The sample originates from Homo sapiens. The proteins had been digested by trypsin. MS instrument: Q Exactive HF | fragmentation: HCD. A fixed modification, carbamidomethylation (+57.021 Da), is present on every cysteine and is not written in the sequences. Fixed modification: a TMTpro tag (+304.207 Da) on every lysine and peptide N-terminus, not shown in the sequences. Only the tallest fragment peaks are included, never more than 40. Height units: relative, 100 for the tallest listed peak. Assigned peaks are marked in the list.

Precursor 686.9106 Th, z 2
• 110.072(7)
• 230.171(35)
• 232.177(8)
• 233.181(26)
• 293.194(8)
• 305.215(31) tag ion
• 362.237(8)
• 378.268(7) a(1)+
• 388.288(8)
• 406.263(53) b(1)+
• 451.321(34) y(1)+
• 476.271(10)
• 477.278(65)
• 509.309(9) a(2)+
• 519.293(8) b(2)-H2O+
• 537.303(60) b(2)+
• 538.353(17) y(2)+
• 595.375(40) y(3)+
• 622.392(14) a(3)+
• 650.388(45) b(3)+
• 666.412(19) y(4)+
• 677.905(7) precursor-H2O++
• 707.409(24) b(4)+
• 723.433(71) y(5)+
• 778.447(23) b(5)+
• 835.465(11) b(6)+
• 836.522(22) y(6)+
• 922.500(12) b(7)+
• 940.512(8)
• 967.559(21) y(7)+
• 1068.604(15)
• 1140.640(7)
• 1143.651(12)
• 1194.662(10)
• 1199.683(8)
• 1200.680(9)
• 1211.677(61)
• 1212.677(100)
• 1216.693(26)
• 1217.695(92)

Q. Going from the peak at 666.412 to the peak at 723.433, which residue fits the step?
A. Peak-to-peak difference 57.021; matches glycine (G), residue mass 57.021.

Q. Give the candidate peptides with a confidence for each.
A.
1. TMIGAGSK (near certain)

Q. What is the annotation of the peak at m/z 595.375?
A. m/z 595.375 represents y(3)+, namely the last 3 residues (GSK), charge 1+.

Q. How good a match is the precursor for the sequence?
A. The theoretical value, m/z 686.9093, yields a relative error of +1.8 ppm.

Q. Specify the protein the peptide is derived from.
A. Serine/threonine-protein kinase PAK 1 (PAK1, Q13153), residues 22 to 29.

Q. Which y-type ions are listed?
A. y1, y2, y3, y4, y5, y6 and y7.